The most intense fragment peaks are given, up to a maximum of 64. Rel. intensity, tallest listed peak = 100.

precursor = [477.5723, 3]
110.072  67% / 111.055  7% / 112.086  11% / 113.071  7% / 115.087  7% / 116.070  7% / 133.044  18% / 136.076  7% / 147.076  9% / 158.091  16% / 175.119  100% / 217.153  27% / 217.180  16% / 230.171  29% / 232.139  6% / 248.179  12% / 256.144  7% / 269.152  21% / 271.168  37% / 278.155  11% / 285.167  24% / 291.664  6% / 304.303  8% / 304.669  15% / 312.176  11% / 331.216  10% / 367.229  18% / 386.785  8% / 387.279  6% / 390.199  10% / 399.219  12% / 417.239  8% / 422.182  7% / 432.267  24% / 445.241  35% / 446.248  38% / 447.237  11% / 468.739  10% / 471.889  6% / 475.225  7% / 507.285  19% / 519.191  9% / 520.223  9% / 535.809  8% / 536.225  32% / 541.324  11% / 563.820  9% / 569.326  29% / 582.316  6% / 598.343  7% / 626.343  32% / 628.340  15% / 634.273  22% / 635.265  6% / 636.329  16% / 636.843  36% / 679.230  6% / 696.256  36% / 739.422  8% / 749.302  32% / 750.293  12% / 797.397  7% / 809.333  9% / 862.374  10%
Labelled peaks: y1 +R = 175.119 | y4 +NC(+57.02)A = 520.223 | y5 +N = 634.273 | y6 +D = 749.302 | y7 +L = 862.374 | b1 +(+229.16)-T = 331.216 | b2 +T = 432.267 | b3 +H = 569.326 | b3^2+ = 285.167 | b5^2+ +LD = 399.219 | y1-NH3 = 158.091 | b6-H2O^2+ = 447.237 | a3 = 541.324 | precursor-NH3^3+ = 471.889 | Imm-H = 110.072 | Imm-R-NH3 = 112.086 | Imm-C(cam) = 133.044 | intact tag = 230.171
First choice: (+229.16)-TTHLDNNC(+57.02)AR
How sure: 99%
Monoisotopic mass: 1429.6935 Da; Explained intensity: 41%; Protein's organism: Rattus norvegicus

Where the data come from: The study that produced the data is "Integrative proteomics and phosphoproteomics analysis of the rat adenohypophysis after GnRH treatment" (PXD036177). Source organism: Rattus norvegicus. Recorded for this sample: material: adenohypophysis; multiplexed conditions: negative control and GnRH (gonadorelin) treated. Enzymatic digestion was performed using trypsin. Instrument = Q Exactive HF; fragmentation = HCD.